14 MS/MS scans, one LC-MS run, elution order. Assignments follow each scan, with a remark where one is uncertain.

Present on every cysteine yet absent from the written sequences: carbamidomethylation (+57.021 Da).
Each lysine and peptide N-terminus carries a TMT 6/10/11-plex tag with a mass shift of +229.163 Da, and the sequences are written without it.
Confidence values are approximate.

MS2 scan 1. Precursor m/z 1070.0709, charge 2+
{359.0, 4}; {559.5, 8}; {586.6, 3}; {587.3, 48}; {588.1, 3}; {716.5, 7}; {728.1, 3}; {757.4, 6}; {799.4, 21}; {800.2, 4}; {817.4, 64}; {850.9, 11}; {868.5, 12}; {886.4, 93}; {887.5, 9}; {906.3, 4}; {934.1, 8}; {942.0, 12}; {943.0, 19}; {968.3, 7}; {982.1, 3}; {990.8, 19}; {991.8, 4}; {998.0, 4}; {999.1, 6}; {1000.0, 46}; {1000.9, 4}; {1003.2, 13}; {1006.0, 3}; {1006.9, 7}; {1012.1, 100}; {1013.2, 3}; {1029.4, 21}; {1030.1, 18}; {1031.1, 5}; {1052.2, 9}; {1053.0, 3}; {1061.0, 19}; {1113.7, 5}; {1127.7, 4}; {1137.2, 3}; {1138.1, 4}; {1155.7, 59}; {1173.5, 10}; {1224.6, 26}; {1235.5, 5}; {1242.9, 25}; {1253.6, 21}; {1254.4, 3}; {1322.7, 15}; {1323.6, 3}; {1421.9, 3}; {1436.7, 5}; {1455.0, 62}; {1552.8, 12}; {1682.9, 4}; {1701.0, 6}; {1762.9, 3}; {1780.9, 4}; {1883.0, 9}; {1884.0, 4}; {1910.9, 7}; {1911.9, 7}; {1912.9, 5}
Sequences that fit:
1. KPSDGS[+79.9663]PDTKPSR (98%)
Modifications: phosphorylation on S6; Bonds covered: 6 of 12; Precursor neutral mass: 2138.127 Da
Fragment ions: 359.0 y3, 716.5 y4, 817.4 y5, 1029.4 y7, 1253.6 y9, 1552.8 y12, 587.3 b1, 886.4 b4, 1322.7 b8, 1780.9 b10, 799.4 y5-H2O, 1155.7 y9-H3PO4, 1235.5 y9-H2O, 868.5 b4-H2O, 1224.6 b8-H3PO4, 1682.9 b10-H3PO4, 1762.9 b10-H2O, 934.1 b12-H3PO4 2+, 559.5 a1, 1061.0 precursor-H2O 2+, 887.5 b4 M+1, 1254.4 y9 M+1, 1323.6 b8 M+1

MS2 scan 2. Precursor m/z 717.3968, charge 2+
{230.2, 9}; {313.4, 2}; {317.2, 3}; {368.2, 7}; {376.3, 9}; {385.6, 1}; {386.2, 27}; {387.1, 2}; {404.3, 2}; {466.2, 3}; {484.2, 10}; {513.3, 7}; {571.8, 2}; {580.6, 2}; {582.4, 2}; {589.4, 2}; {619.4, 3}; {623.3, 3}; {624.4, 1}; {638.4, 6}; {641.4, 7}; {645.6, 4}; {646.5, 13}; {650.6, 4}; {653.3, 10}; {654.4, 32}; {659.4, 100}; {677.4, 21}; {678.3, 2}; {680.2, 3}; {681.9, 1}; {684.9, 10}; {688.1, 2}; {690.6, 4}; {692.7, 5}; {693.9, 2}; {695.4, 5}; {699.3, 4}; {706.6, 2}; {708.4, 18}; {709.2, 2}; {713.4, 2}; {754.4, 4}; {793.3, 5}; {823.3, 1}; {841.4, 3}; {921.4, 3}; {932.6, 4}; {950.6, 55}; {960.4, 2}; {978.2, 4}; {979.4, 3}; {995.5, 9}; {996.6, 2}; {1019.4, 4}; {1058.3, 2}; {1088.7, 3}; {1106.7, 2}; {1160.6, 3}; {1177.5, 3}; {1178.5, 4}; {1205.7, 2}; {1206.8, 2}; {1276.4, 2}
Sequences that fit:
1. SS[+79.9663]PVLQHK (99%)
Modifications: phosphorylation on S2; Bonds covered: 6 of 7; Precursor neutral mass: 1432.779 Da
Fragment ions: 376.3 y1, 513.3 y2, 641.4 y3, 754.4 y4, 950.6 y6, 317.2 b1, 484.2 b2, 680.2 b4, 793.3 b5, 921.4 b6, 623.3 y3-H2O, 932.6 y6-H2O, 386.2 b2-H3PO4, 466.2 b2-H2O, 582.4 b4-H3PO4, 695.4 b5-H3PO4, 708.4 precursor-H2O 2+, 387.1 b2-H3PO4 M+1

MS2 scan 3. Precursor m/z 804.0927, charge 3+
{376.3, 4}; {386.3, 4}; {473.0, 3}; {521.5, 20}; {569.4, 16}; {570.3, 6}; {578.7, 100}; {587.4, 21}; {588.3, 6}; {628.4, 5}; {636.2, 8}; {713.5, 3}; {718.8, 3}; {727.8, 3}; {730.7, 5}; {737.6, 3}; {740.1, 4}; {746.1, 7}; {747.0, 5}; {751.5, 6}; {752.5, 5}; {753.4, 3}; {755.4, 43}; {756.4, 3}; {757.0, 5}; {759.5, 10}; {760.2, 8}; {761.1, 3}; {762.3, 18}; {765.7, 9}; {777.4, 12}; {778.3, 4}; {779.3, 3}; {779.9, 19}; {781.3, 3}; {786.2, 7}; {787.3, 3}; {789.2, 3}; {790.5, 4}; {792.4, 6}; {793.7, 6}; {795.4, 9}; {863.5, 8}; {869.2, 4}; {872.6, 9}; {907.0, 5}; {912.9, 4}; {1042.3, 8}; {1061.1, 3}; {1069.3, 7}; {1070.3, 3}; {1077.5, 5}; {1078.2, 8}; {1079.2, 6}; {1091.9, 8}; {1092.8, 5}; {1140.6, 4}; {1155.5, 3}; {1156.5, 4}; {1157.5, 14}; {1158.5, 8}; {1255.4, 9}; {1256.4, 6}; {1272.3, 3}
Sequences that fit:
1. RNS[+79.9663]SDSAIDNPKPNK (55%)
2. RNSSDS[+79.9663]AIDNPKPNK (35%)
Precursor neutral mass: 2409.256 Da
Fragment ions, assuming the first: 376.3 y1, 587.4 y3, 578.7 y6 2+, 872.6 y12 2+, 1140.6 b8, 1255.4 b9, 628.4 b9 2+, 907.0 y13-H3PO4 2+, 1157.5 b9-H3PO4, 521.5 y5 2+ or b8-H3PO4 2+, 569.4 b3-H3PO4 or y3-H2O, 636.2 y7 2+ or b10-H3PO4 2+, 588.3 y3 M+1, 1158.5 b9-H3PO4 M+1, 1256.4 b9 M+1

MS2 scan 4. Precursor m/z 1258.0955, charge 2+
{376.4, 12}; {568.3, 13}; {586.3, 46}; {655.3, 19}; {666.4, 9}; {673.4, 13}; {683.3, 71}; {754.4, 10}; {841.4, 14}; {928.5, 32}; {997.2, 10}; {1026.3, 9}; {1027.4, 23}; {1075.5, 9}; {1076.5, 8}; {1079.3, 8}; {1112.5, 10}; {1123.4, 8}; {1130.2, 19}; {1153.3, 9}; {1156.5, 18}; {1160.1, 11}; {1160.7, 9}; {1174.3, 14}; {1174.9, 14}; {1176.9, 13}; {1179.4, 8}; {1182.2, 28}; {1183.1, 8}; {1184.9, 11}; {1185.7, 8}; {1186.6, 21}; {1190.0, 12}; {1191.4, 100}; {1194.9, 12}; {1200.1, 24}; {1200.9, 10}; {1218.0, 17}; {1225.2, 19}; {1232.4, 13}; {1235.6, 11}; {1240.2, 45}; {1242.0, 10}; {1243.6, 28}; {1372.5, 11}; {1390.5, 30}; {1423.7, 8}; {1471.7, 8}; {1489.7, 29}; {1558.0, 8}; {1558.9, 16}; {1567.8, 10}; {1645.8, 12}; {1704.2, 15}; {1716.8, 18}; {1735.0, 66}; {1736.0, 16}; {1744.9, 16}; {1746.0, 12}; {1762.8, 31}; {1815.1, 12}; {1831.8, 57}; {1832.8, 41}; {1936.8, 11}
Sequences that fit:
1. NHSDSSTSESEVSSVS[+79.9663]PLK (90%)
2. NHSDSSTSESEVSS[+79.9663]VSPLK (5%)
Modifications: phosphorylation on S16; Bonds covered: 6 of 18; Precursor neutral mass: 2514.176 Da
Fragment ions, assuming the first: 586.3 y3, 568.3 b3, 683.3 b4, 1390.5 b11, 1489.7 b12, 1762.8 b15, 754.4 y5-H3PO4, 928.5 y7-H3PO4, 1735.0 y15-H3PO4, 666.4 b4-NH3, 1027.4 b8-H2O, 1156.5 b9-H2O, 1372.5 b11-H2O, 1831.8 b16-H3PO4, 655.3 a4 or y4-H3PO4, 1243.6 y10-H3PO4 or b10-H2O, 1736.0 y15-H3PO4 M+1

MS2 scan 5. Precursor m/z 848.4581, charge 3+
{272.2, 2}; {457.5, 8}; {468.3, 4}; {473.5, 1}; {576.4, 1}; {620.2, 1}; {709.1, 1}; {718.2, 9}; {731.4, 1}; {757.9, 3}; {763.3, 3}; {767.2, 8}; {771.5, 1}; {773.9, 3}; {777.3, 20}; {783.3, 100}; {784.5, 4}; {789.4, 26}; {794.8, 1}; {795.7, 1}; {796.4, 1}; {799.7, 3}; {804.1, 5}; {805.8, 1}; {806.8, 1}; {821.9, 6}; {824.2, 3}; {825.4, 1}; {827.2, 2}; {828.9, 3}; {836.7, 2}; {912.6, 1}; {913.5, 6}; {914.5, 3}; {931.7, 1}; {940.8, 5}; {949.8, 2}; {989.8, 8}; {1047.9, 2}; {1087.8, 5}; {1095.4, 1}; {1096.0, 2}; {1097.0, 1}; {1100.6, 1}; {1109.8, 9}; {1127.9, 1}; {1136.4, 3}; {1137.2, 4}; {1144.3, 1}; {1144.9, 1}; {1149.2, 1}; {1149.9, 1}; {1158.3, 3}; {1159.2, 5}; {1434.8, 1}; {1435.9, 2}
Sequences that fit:
1. GGEKT[+79.9663]PVSGSLKS[+79.9663]PVPR (35%)
2. GGEKT[+79.9663]PVSGS[+79.9663]LKSPVPR (20%)
3. GGEKTPVS[+79.9663]GSLKS[+79.9663]PVPR (20%)
4. GGEKTPVS[+79.9663]GS[+79.9663]LKSPVPR (15%)
Precursor neutral mass: 2542.352 Da
Fragment ions, assuming the first: 468.3 y4, 767.2 y12 2+, 1434.8 y12-H3PO4, 913.5 b5-H3PO4, 457.5 b5-H3PO4 2+, 1109.8 b7-H3PO4, 989.8 b13-H3PO4 2+, 1087.8 b15-H3PO4 2+, 1136.4 b16-H3PO4 2+, 718.2 y12-H3PO4 2+ or y11 2+, 914.5 b5-H3PO4 M+1

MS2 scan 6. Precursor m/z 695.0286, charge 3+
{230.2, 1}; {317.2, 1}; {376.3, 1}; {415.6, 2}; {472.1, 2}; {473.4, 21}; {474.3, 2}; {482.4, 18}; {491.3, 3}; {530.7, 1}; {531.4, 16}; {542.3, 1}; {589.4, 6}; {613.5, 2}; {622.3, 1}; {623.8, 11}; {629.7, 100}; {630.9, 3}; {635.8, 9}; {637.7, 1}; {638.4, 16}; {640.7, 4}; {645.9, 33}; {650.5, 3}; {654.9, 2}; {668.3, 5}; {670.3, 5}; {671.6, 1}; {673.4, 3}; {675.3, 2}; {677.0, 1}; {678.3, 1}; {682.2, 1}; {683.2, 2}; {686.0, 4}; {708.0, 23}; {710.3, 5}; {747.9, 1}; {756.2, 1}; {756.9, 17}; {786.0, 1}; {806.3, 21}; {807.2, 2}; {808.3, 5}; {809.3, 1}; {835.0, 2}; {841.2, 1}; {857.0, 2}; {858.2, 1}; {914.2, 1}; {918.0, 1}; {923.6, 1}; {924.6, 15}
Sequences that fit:
1. SPQLSLS[+79.9663]PRPAS[+79.9663]PK (70%)
2. S[+79.9663]PQLSLSPRPAS[+79.9663]PK (15%)
3. SPQLS[+79.9663]LSPRPAS[+79.9663]PK (10%)
Precursor neutral mass: 2082.064 Da
Fragment ions, assuming the first: 473.4 y2, 808.3 y5, 531.4 y7 2+, 806.3 b12 2+, 710.3 y5-H3PO4, 835.0 y13-H3PO4 2+, 924.6 b7-H3PO4, 589.4 b9-H3PO4 2+, 673.4 b11-H3PO4 2+, 756.9 b12-H3PO4 2+, 482.4 y7-H3PO4 2+ or y11-H3PO4 3+, 629.7 b9-H2O 2+ or b9-NH3 2+, 638.4 b9 2+ or b4-NH3, 474.3 y2 M+1, 809.3 y5 M+1

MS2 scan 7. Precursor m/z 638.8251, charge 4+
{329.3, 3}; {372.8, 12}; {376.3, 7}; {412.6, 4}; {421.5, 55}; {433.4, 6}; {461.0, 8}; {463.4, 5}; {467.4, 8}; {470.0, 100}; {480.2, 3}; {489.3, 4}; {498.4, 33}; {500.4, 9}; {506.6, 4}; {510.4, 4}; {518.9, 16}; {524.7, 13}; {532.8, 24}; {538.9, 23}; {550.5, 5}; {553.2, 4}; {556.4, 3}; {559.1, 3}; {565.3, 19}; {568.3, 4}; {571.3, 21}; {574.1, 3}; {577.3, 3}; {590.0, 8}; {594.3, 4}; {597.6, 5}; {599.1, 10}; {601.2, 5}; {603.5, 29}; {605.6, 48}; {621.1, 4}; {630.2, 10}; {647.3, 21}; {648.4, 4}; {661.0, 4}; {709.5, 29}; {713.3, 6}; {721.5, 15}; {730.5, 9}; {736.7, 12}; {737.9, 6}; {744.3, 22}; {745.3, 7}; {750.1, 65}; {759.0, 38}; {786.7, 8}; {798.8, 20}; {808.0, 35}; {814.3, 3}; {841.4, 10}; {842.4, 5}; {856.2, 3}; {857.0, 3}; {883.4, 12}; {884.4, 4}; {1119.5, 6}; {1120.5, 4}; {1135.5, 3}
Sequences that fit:
1. VPASETS[+79.9663]PGPPPMGPPPPSSK (90%)
Modifications: phosphorylation on S7; Bonds covered: 13 of 20; Precursor neutral mass: 2551.271 Da
Fragment ions: 376.3 y1, 463.4 y2, 647.3 y4, 744.3 y5, 372.8 y5 2+, 841.4 y6, 421.5 y6 2+, 470.0 y7 2+, 498.4 y8 2+, 661.0 y11 2+, 709.5 y12 2+, 786.7 y14 2+, 329.3 b1, 713.3 b5, 814.3 b6, 1135.5 b9, 808.0 b14 2+, 630.2 y4-NH3, 883.4 b7-H3PO4, 730.5 b13-H3PO4 2+, 759.0 b14-H3PO4 2+, 798.8 b14-H2O 2+, 648.4 y4 M+1, 745.3 y5 M+1, 842.4 y6 M+1, 884.4 b7-H3PO4 M+1

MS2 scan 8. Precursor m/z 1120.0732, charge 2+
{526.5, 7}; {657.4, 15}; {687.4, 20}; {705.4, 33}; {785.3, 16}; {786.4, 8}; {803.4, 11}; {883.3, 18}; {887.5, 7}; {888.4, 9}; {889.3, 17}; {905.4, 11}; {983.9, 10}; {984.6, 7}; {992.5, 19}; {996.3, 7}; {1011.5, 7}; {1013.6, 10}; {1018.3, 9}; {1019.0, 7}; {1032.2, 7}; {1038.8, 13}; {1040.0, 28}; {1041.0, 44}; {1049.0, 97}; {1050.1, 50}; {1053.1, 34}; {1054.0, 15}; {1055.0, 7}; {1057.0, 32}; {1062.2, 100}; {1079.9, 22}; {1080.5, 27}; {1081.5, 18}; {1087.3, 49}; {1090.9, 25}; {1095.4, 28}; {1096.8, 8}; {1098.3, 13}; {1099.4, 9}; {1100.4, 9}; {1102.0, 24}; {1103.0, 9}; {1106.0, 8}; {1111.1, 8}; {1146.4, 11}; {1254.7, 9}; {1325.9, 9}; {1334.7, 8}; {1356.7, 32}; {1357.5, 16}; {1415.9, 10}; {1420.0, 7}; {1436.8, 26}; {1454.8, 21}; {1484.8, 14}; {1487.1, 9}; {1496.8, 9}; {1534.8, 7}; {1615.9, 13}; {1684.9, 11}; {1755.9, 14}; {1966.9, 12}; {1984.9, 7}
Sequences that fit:
1. RAS[+79.9663]MQPIQIAEGTGITTR (40%)
2. RASMQPIQIAEGTGITT[+79.9663]R (30%)
3. RASMQPIQIAEGTGIT[+79.9663]TR (20%)
4. RASMQPIQIAEGT[+79.9663]GITTR (10%)
Precursor neutral mass: 2238.132 Da
Fragment ions, assuming the first: 705.4 y7, 905.4 y9, 1018.3 y10, 1146.4 y11, 1356.7 y13, 1484.8 y14, 1615.9 y15, 883.3 b5, 1334.7 b9, 1534.8 b11, 687.4 y7-H2O, 887.5 y9-H2O, 888.4 y9-NH3, 1684.9 y16-H3PO4, 1755.9 y17-H3PO4, 526.5 b3-H3PO4, 657.4 b4-H3PO4, 785.3 b5-H3PO4, 1436.8 b11-H3PO4, 1966.9 b17-H3PO4, 983.9 b17-H3PO4 2+, 1111.1 precursor-H2O 2+, 786.4 b5-H3PO4 M+1, 1357.5 y13 M+1

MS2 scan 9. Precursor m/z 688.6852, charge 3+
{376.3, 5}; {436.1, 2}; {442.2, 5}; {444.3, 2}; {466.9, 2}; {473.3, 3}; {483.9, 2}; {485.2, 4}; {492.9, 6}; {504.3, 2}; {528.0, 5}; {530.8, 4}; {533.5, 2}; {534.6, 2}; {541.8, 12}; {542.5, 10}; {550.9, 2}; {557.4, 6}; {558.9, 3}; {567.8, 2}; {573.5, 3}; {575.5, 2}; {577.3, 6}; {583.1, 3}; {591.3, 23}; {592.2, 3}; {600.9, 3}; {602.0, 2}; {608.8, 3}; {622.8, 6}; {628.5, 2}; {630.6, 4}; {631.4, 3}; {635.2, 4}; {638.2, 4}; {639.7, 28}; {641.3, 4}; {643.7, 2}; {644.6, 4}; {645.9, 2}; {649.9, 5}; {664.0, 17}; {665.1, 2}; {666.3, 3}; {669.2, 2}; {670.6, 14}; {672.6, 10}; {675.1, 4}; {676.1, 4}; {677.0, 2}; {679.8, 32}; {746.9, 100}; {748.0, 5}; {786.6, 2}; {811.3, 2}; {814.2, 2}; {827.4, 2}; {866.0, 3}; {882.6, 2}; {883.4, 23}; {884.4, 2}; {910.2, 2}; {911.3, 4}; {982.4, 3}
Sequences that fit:
1. RWS[+79.9663]TELVPEGLQSPR (55%)
2. RWST[+79.9663]ELVPEGLQSPR (35%)
Precursor neutral mass: 2063.034 Da
Fragment ions, assuming the first: 883.4 y8, 746.9 y13 2+, 541.8 b6 2+, 639.7 b8 2+, 542.5 b7-H3PO4 2+, 591.3 b7 2+ or b8-H3PO4 2+, 884.4 y8 M+1

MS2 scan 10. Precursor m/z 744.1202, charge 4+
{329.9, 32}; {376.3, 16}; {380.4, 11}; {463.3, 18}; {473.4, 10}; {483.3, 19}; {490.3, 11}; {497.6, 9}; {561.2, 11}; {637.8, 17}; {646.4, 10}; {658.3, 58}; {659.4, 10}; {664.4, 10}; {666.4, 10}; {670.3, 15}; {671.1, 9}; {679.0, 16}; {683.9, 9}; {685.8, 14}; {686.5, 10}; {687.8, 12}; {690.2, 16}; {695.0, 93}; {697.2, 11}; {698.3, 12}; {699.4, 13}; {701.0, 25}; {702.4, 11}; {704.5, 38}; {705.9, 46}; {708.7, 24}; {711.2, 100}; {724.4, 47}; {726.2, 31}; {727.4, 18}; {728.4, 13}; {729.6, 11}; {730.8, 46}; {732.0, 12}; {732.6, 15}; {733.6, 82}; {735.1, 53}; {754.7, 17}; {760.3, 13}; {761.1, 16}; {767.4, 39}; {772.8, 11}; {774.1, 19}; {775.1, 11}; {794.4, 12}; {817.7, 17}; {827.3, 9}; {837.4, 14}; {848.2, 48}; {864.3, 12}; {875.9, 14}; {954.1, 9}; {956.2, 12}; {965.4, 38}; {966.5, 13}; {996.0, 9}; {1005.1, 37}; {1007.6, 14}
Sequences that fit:
1. SSSLEMTPYNT[+79.9663]PQLSPATTPANK (45%)
2. SSSLEMTPYNTPQLS[+79.9663]PATTPANK (40%)
3. SSSLEMTPYNTPQLSPATT[+79.9663]PANK (5%)
Precursor neutral mass: 2972.452 Da
Fragment ions, assuming the first: 376.3 y1, 490.3 y2, 561.2 y3, 658.3 y4, 329.9 y4 2+, 380.4 y5 2+, 679.0 y11 2+, 1005.1 y16 2+, 965.4 b7, 761.1 b11 2+, 760.3 b12-H3PO4 2+, 463.3 a3, 864.3 b6 or b13-H2O 2+, 659.4 y4 M+1, 966.5 b7 M+1

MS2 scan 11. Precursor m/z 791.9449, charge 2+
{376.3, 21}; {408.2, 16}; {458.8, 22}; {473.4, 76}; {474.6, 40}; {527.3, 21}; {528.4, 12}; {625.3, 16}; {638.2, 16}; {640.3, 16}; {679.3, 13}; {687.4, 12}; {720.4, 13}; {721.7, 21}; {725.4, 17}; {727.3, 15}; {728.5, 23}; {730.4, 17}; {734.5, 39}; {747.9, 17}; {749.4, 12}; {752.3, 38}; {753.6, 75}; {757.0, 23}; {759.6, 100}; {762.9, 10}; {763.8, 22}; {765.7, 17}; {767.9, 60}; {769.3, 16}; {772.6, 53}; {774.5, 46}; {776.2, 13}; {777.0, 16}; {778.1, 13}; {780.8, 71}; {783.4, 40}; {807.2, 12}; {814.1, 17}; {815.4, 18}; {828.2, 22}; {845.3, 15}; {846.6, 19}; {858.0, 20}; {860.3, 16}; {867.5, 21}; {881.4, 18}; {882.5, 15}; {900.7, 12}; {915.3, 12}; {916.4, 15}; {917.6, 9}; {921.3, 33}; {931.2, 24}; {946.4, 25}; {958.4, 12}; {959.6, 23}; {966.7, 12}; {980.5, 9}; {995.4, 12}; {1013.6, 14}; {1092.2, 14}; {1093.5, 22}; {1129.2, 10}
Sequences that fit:
1. S[+79.9663]IDISATIPK (99%)
Modifications: phosphorylation on S1; Bonds covered: 5 of 9; Precursor neutral mass: 1581.875 Da
Fragment ions: 376.3 y1, 473.4 y2, 687.4 y4, 845.3 y6, 958.4 y7, 625.3 b3, 527.3 b3-H3PO4, 640.3 b4-H3PO4, 720.4 b4-H2O, 783.4 precursor-H2O 2+

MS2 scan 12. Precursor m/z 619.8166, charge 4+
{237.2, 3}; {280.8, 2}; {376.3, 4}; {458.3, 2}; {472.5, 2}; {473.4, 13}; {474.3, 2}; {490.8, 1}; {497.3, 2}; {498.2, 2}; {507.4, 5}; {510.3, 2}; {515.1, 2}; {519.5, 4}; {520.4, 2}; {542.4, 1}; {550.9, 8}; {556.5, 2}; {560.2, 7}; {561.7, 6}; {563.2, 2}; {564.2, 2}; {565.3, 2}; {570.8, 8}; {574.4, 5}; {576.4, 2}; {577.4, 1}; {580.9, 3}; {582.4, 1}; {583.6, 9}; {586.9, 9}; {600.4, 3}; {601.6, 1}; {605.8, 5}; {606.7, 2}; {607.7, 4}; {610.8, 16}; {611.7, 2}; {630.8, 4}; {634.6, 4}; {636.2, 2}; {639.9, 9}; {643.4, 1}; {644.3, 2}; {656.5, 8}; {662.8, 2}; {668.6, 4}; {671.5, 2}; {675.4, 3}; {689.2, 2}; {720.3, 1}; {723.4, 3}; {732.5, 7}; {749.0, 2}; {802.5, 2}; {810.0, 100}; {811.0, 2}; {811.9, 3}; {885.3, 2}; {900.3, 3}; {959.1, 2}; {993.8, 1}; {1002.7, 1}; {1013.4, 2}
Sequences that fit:
1. TYS[+79.9663]APAINAIQGGSFESPK (50%)
2. T[+79.9663]YSAPAINAIQGGSFESPK (45%)
Precursor neutral mass: 2475.237 Da
Fragment ions, assuming the first: 376.3 y1, 473.4 y2, 560.2 y3, 583.6 y9 2+, 639.9 y10 2+, 675.4 y11 2+, 900.3 b6, 1013.4 b7, 656.5 b10 2+, 749.0 b12 2+, 959.1 b16 2+, 802.5 b6-H3PO4, 550.9 b9-H3PO4 2+, 474.3 y2 M+1

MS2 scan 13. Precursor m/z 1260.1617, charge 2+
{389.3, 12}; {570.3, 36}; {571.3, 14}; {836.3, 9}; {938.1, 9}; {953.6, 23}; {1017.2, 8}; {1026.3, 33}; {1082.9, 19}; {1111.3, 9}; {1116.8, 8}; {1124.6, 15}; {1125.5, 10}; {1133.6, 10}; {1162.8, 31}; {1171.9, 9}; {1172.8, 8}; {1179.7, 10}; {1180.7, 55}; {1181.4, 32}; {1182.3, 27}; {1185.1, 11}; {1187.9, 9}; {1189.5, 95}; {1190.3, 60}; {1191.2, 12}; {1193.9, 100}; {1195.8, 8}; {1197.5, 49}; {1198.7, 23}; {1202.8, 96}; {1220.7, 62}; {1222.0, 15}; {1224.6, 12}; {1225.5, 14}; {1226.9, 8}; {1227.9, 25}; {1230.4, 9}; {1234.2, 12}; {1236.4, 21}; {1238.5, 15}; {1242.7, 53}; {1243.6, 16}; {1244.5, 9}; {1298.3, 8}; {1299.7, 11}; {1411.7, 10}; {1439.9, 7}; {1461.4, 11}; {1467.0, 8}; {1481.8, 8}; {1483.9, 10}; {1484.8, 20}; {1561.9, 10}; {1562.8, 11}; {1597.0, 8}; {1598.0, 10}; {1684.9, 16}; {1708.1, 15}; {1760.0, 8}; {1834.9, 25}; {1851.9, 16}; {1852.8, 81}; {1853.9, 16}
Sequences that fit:
1. TRT[+79.9663]PASINATPANINLADLTR (65%)
2. T[+79.9663]RTPASINATPANINLADLTR (10%)
3. TRTPAS[+79.9663]INATPANINLADLTR (10%)
Precursor neutral mass: 2518.309 Da
Fragment ions, assuming the first: 389.3 y3, 1197.5 y11, 1483.9 y14, 1597.0 y15, 1851.9 y18, 836.3 b5, 1179.7 y11-H2O, 1834.9 y18-NH3, 570.3 b3-H3PO4, 1133.6 b8-NH3, 1224.6 b10-H3PO4, 571.3 b3-H3PO4 M+1, 1198.7 y11 M+1

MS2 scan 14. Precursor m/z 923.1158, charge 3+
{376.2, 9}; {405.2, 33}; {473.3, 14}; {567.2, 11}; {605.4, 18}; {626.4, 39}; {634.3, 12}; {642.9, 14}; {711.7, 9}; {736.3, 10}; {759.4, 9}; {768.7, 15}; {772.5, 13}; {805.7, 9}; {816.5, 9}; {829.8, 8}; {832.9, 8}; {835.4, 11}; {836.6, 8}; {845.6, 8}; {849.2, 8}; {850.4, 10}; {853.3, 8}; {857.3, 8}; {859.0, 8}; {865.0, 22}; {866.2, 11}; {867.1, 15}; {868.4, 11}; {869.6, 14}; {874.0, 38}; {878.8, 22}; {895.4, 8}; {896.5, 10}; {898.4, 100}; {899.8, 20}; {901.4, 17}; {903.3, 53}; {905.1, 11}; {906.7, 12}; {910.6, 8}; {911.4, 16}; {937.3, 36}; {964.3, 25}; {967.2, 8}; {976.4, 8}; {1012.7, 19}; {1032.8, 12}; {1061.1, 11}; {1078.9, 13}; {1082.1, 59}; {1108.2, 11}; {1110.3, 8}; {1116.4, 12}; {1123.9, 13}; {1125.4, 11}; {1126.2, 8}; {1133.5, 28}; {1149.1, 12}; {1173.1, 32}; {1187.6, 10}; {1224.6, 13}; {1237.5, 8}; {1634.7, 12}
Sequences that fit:
1. LPSVPTVDSVS[+79.9663]QDPVSNMSITER (85%)
2. LPSVPTVDS[+79.9663]VSQDPVSNMSITER (10%)
Modifications: phosphorylation on S11; Bonds covered: 8 of 22; Precursor neutral mass: 2766.326 Da
Fragment ions, assuming the first: 405.2 y3, 605.4 y5, 736.3 y6, 850.4 y7, 937.3 y8, 1133.5 y10, 567.2 y10 2+, 772.5 y13 2+, 626.4 b4, 1224.6 b10, 1634.7 b13, 1082.1 b18 2+, 816.5 y15-H3PO4 2+, 874.0 y16-H3PO4 2+, 711.7 b12-H3PO4 2+, 867.1 b15-H3PO4 2+, 910.6 b16-H3PO4 2+, 1173.1 b20-H2O 2+, 1116.4 y10-NH3 or b19-H2O 2+

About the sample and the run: Taxon: Homo sapiens. The study examines how short (3 h) amino acid withdrawal remodels the phosphoproteome of cytosolic and nuclear fractions of HEK293T cells. Fractionated samples from fed and starved cells were combined by TMT labelling, enriched for phosphopeptides and split into high-pH fractions. Recorded for this sample: strain: HEK293T; material: cells; extract: phosphopeptide enrichment (Fe-NTA); fraction: 6. Cleavage enzyme: trypsin. The instrument was Orbitrap Fusion Lumos, and the fragmentation method was CID. Fragment m/z values are accurate only to about 0.5.